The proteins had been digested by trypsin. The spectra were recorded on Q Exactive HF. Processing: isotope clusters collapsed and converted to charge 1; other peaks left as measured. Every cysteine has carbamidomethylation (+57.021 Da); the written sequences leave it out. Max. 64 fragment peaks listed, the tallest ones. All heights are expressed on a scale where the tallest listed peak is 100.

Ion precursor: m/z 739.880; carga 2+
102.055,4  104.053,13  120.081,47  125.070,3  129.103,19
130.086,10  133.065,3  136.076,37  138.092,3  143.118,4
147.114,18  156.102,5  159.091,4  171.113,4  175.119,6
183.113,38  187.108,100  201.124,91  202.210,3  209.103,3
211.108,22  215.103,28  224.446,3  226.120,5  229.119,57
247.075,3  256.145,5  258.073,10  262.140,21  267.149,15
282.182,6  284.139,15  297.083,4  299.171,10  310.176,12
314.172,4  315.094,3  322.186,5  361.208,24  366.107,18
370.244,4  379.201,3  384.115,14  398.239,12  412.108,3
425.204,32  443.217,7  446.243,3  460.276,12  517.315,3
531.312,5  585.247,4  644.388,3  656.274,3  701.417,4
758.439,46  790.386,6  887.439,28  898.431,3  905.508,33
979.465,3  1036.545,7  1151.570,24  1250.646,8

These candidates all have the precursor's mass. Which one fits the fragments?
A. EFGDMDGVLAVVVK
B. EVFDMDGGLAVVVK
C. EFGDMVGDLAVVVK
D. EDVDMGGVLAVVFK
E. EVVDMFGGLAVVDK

Answer: E, EVVDMFGGLAVVDK. Number of matched b and y ions: 1 for A, 3 for B, 1 for C, 1 for D and 14 for E.

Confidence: secure
Peak assignments:
a1 102.06
imm(M) 104.05
imm(F) 120.08
y1-H2O 129.10
y1-NH3 130.09
int. GL-CO 143.12
y1 147.11
int. GL 171.11
int. VD-CO 187.11
a2 201.12
b2-H2O 211.11
int. VD 215.10
b2 229.12
int. DM 247.08
y2 262.14
int. GGLA 299.17
b3-H2O 310.18
int. VVD 314.17
y3 361.21
b4-H2O 425.20
b4 443.22
y4 460.28
y5 531.31
y6 644.39
y7 701.42
y8 758.44
y9 905.51
y10 1036.55
y11 1151.57
y12 1250.65